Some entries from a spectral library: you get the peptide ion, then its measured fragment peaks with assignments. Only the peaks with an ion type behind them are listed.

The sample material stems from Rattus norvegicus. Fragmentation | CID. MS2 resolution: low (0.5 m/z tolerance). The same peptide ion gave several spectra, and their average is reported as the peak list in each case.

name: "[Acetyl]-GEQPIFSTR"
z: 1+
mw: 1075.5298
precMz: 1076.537
mass: [357.10, 454.20, 720.50, 721.40, 830.50, 831.50, 832.50, 848.50, 849.50, 1058.30]
y: [8, 15, 23, 6, 40, 63, 17, 100, 35, 46]
label: ["b3", "b4", "y6", "y6 isotope", "y7-18", "y7-17", "y7-17 isotope", "y7", "y7 isotope", "parent-18"]
Conf.: 99%

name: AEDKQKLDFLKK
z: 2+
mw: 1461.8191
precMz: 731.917
mass: [535.30, 572.30, 574.60, 631.90, 650.50, 696.70, 723.00, 763.50, 891.40, 928.40, 929.50, 1002.60, 1188.60, 1189.70]
y: [62, 21, 62, 63, 39, 37, 100, 17, 25, 65, 34, 20, 45, 29]
label: ["y4", "b5", "y9(2+)", "y10(2+)", "y5", "y11(2+)", "parent-18(2+)", "y6", "y7", "b8", "b8 isotope", "y8-17", "b10", "b10 isotope"]
Conf.: 99%